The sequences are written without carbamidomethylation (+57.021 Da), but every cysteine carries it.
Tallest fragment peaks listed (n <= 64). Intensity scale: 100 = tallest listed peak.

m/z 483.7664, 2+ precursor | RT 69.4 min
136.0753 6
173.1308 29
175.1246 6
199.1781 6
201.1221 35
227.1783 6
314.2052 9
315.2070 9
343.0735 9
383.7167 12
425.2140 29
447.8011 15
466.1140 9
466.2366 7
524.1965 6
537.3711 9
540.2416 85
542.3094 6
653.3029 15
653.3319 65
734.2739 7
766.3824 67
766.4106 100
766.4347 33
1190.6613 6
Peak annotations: 425.2140: y3 +SYR | 540.2416: y4 +D | 653.3319: y5 +I | 766.4106: y6 +L | 201.1221: b2 +SL | 314.2052: b3 +L | 542.3094: b5 +ID | 173.1308: a2 | 136.0753: imm(Y)
Putative IDs:
1. SLLIDSYR (99%)
Formula: C43H71N11O14 | Error: +0.1 ppm | Share of listed intensity explained: 62% | Bonds covered: 4 of 7 | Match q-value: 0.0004 | Species: Fasciola hepatica

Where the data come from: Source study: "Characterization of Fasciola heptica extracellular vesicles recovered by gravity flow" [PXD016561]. The sample analysed here came from Fasciola hepatica. The study characterises the protein cargo of extracellular vesicles released in vitro by adult Fasciola hepatica and isolated by a gravity flow dialysis method, comparing it with vesicles from differential centrifugation, and tests their immunomodulatory effects on murine dendritic cells. The deposited data are a shotgun proteomics identification of the gravity-flow vesicles. The protease used was trypsin.